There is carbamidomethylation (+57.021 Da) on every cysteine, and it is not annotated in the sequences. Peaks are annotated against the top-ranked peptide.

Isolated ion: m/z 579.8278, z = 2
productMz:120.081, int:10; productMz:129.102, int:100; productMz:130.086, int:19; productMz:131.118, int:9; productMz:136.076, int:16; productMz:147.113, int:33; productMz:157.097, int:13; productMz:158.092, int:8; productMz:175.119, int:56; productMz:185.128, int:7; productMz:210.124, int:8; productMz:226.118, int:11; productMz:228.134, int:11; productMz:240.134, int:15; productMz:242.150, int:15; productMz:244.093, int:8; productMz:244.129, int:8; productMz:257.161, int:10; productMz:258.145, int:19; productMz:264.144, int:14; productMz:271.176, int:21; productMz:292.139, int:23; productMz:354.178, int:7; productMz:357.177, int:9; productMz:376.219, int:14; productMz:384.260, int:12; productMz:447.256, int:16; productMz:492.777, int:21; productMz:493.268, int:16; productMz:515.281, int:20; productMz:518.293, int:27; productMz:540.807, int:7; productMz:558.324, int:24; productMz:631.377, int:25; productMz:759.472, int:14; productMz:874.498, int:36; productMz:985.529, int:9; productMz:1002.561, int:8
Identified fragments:
mz,ion
147.113,y1
376.219,y3
447.256,y4
518.293,y5
631.377,y6
759.472,y7
874.498,y8
1002.561,y9
157.097,b1
130.086,y1-NH3
258.145,y2-NH3
985.529,y9-NH3
492.777,y9-H2O(2+)
493.268,y9-NH3(2+)
129.102,a1
257.161,a2
185.128,internal-LA
244.093,internal-QD
244.129,internal-DK
384.260,internal-KLAA
Potential peptides:
#1 (carb)-LQDKLAATQK [0.99]
PTMs: carbamylation on the N-terminus
Formula: C49H87N15O17
Calculated mass: 1157.6404 Da
Organism: Homo sapiens
Precursor neutral mass: 1157.641 Da
Order not shown by the fragments: T8-Q9

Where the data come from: Species: Homo sapiens. Experimental condition: clinical group: histologically normal; time: adult; material: natural killer cells; extract: basic reversed-phase peptide fractionation; method: basic reversed-phase fractionation, LTQ Orbitrap Elite; fraction: 13. The digest was prepared with trypsin. Acquired with HCD fragmentation.